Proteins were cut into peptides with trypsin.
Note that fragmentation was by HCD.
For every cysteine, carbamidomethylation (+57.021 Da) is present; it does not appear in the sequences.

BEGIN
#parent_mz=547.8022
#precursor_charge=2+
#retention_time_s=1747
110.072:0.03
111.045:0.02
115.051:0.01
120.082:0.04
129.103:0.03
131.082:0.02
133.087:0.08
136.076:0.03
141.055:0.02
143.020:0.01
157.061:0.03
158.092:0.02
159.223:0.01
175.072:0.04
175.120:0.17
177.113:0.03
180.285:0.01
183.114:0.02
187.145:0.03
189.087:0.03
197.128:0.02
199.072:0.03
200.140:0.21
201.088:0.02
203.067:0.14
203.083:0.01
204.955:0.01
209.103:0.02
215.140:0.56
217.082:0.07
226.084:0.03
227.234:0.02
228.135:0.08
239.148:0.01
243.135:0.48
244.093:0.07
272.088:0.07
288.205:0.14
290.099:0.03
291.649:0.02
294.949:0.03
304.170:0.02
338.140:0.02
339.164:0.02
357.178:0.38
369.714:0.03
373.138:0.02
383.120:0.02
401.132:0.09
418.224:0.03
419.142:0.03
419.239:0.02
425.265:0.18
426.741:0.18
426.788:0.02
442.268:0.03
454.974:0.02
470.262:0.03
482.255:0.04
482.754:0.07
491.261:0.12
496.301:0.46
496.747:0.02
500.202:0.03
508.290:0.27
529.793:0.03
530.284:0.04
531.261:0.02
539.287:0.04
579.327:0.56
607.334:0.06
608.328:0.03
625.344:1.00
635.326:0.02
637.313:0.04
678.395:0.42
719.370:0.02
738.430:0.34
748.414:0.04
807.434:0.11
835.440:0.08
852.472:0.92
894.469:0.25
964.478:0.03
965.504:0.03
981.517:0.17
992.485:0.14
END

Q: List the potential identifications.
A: LQ(+0.98)NIEAHLR
Conf.: very strong

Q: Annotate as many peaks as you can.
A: Imm-H at 110.072, y1-NH3 at 158.092, y1 at 175.120, int. NI-CO at 200.140, int. EA at 201.088, int. AH at 209.103, a2 at 215.140, int. NI at 228.135, b2 at 243.135, int. Q(+0.98)N at 244.093, y2 at 288.205, y5-H2O²⁺ at 304.170, b3-H2O at 339.164, b3 at 357.178, y6²⁺ at 369.714, y7-NH3²⁺ at 418.224, y3 at 425.265, y7²⁺ at 426.741, a4 at 442.268, b4 at 470.262, y8-H2O²⁺ at 482.255, y8²⁺ at 491.261, y4 at 496.301, parent-NH3²⁺ at 539.287, y5-H2O at 607.334, y5 at 625.344, y6 at 738.430, y7-NH3 at 835.440, y7 at 852.472, y8 at 981.517

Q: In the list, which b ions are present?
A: b2, b3 and b4.

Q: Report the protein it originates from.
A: MAP3K12-binding inhibitory protein 1 (MBIP, Q9NS73), residues 252 to 260.

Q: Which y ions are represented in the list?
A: y1, y2, y3, y4, y5, y6, y7 and y8.

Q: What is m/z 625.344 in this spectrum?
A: Ion y5 is the peak at m/z 625.344: the last 5 residues (EAHLR), charge 1+.